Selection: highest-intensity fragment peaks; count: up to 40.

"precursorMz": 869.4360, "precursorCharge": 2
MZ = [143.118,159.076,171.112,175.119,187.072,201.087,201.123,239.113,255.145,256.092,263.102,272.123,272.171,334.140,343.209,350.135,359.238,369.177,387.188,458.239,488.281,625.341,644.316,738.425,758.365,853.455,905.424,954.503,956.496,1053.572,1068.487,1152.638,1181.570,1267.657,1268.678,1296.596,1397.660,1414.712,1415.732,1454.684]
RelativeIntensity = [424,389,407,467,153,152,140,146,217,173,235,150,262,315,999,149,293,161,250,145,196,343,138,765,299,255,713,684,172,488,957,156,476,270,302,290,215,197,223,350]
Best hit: GILGTDIYFNWDAPR 99%
PTMs: none
Chemical formula: C81H116N20O23
Bond coverage: 13 of 14
From protein: Isocitrate lyase (MMYC01_208095, A0A175VZY6)
Location: 360-374
Protein's organism: Madurella mycetomatis
Measured neutral mass: 1736.857 Da
Ion assignments: 175.119 (y1), 272.171 (y2), 343.209 (y3), 458.239 (y4), 644.316 (y5), 758.365 (y6), 905.424 (y7), 1068.487 (y8), 1181.570 (y9), 1296.596 (y10), 1397.660 (y11), 1454.684 (y12), 171.112 (b2), 255.145 (y2-NH3), 143.118 (a2), 159.076 (GT internal), 387.188 (LGTD internal)
Likely interfering peptide: DAYNEAVHTGQVDDDGVEAAFDVVTDIHEAIR, 4+, precursor 868.65. Ions: 187.072 (b2), 350.135 (b3), 359.238 (y3), 488.281 (y4), 625.341 (y5), 738.425 (y6), 853.455 (y7), 954.503 (y8), 1053.572 (y9), 1152.638 (y10), 1267.657 (y11)

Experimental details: The sample was obtained from Madurella mycetomatis. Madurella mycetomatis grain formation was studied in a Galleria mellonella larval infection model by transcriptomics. Recorded for this sample: strain: MM55; material: mycelia; treatment: iron limitation; time: 7 days; medium: iron-deplete yeast nitrogen base with glucose and glutamine, pH 6.5; extract: SDS lysate, FASP tryptic digest. Digested with trypsin. The fragmentation method was HCD, and the measurements were made on Q Exactive.